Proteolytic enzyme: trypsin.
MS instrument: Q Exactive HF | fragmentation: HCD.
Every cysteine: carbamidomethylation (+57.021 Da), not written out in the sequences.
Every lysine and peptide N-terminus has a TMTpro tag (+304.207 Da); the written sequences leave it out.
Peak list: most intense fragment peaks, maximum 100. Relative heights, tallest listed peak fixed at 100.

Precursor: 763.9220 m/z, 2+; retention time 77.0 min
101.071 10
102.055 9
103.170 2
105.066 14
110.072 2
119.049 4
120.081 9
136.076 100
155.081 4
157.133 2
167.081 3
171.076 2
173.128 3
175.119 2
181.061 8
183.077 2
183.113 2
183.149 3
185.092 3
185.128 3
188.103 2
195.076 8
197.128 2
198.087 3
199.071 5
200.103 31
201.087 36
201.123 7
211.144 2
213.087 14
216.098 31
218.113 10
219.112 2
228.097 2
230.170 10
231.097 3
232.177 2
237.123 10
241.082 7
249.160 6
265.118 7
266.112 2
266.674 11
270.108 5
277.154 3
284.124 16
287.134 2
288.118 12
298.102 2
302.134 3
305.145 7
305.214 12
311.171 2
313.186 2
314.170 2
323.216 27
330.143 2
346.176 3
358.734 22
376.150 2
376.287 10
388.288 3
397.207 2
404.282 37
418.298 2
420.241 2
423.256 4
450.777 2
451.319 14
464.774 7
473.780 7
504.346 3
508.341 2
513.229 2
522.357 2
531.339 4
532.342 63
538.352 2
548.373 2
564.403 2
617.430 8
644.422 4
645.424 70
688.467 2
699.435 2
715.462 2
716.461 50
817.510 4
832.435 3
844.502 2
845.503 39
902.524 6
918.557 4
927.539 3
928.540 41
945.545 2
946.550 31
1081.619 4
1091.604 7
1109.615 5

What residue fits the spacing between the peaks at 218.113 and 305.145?
The residue mass of serine (S) is 87.032, which matches the gap of 87.032.

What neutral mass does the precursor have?
1525.829 Da [(m/z − 1.00728) × 2].

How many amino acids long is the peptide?
Its length is 11 residues.

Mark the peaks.
136.076	immonium Y
645.424	b3
532.342	b2
716.461	b4
928.540	b6-H2O
845.503	b5
404.282	b1
201.087	y2-NH3
216.098	internal SQ
200.103	y2-H2O
946.550	b6
284.124	internal AET-H2O
213.087	internal ET-H2O
288.118	y3-NH3
305.214	whole tag
237.123	internal TY-CO
218.113	y2
101.071	immonium Q
376.287	a1
102.055	immonium E
617.430	a3
305.145	y3
201.123	internal LS
1091.604	b7-H2O
265.118	internal TY
249.160	internal YL-CO
1109.615	b7
817.510	a5
1081.619	a7
918.557	a6
277.154	internal YL
173.128	internal LS-CO
504.346	a2
231.097	internal ET
302.134	internal AET
185.128	internal LA
198.087	internal SQ-H2O
688.467	a4
183.113	internal LS-H2O
314.170	internal LAE
699.435	b4-NH3
157.133	internal LA-CO
287.134	y3-H2O
188.103	internal SQ-CO
313.186	internal QLA

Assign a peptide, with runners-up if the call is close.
{"VQLAETYLSQA": "almost certain, 99%"}

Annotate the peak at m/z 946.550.
Peak m/z 946.550 -> b6: the first 6 residues (VQLAET), charge 1+.

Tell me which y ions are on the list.
y2 and y3.

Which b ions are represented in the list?
b1, b2, b3, b4, b5, b6 and b7.

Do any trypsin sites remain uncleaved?
Zero.